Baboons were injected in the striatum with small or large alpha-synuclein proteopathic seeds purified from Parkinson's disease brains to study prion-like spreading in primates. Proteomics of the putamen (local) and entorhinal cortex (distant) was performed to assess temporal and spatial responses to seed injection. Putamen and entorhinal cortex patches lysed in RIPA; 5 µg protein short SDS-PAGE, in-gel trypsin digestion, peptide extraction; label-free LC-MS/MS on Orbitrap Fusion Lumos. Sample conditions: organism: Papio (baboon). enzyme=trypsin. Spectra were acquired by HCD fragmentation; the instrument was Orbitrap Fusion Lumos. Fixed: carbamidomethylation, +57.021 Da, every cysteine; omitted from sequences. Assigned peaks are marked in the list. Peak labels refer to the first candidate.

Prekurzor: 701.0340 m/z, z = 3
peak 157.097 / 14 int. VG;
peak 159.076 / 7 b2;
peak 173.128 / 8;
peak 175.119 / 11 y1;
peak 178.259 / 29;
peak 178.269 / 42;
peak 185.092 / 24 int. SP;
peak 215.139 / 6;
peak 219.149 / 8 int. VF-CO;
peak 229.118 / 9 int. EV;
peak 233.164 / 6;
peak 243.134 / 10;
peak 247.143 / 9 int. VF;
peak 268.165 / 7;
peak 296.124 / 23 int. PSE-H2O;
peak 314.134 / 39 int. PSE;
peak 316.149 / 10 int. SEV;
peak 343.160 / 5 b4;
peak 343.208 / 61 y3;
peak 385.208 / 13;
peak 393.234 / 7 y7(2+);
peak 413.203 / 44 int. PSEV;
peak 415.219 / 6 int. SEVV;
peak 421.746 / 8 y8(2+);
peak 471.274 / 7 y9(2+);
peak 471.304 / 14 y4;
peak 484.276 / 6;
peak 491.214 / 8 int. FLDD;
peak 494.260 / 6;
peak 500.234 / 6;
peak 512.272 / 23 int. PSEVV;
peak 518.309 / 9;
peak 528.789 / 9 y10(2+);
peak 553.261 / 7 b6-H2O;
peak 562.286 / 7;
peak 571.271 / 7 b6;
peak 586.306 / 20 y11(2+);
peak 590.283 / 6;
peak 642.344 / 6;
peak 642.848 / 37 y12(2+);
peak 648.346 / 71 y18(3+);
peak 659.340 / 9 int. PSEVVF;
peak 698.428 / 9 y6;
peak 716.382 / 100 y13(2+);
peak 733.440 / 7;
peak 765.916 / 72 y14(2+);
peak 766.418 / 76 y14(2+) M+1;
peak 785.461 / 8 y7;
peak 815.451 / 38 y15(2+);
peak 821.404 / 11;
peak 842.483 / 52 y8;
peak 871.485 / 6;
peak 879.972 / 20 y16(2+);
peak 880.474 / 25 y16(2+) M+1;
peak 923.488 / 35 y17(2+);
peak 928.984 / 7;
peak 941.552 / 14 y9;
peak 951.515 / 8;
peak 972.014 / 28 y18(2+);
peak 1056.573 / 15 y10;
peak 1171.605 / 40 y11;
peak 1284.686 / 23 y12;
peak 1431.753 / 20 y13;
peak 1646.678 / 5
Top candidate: ASPSEVVFLDDVGSNLKPAR - almost certain
Modifications: none
Formula: C92H149N25O31
Monoisotopic mass: 2100.0851 Da
Precursor error: -2.4 ppm
Share of listed intensity explained: 84%
Neutral mass: 2100.080 Da